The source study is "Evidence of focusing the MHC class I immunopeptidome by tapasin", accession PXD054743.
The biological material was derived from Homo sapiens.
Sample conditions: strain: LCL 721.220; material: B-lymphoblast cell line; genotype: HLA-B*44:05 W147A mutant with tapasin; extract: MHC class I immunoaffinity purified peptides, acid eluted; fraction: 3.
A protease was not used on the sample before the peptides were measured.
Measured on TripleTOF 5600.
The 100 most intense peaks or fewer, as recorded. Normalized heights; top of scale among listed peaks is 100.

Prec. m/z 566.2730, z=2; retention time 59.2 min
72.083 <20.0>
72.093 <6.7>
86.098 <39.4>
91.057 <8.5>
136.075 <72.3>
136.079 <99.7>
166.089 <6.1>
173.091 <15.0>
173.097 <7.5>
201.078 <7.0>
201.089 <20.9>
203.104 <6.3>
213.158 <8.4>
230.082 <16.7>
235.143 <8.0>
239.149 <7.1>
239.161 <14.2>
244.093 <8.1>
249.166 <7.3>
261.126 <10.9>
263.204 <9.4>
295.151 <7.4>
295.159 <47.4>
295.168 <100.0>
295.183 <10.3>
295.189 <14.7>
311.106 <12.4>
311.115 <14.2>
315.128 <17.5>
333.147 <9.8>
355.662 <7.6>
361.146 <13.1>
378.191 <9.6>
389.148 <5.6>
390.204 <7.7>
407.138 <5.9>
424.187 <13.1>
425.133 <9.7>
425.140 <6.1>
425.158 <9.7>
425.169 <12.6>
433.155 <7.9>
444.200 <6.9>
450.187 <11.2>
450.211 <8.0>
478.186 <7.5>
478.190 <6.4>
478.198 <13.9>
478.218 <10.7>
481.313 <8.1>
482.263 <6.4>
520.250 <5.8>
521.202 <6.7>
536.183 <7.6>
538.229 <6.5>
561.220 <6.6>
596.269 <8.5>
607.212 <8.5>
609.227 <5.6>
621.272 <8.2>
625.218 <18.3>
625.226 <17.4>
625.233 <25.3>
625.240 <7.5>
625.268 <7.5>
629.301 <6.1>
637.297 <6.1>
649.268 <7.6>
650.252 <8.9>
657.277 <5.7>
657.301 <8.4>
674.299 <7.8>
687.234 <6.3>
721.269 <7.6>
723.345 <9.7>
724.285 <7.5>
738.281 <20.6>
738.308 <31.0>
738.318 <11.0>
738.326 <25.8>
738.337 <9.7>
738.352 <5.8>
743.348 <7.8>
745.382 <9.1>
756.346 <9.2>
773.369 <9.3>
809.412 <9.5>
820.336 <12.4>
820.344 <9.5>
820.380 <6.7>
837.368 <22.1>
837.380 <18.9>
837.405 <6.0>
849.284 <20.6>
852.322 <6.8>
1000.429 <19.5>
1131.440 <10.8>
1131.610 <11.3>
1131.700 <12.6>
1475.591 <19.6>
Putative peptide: AENYM[+15.9949]IVYL [firm]
Calculated mass: 1130.5318 Da
Explained intensity: 32%
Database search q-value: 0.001
Protein match: BCL2/adenovirus E1B 19 kDa protein-interacting protein 2 (BNIP2, Q12982)
Position in protein: 203-211
Organism: Homo sapiens
Neutral mass: 1130.531 Da
Residues the ladder does not order: A1-E2
Peak assignments:
  72.08 imm V
  86.10 imm L/I
  136.08 imm Y
  173.09 a(2)+
  201.09 b(2)+
  295.17 y(2)+
  315.13 b(3)+
  424.19 YM[+15.9949]I internal
  425.14 NYM[+15.9949] internal
  478.19 b(4)+
  538.23 NYM[+15.9949]I internal
  561.22 b(5)-CH4SO+
  607.21 b(5)-H2O+
  625.23 b(5)+
  738.31 b(6)+
  773.37 b(7)-CH4SO+
  820.34 b(7)-NH3+
  837.38 b(7)+
  1000.43 b(8)+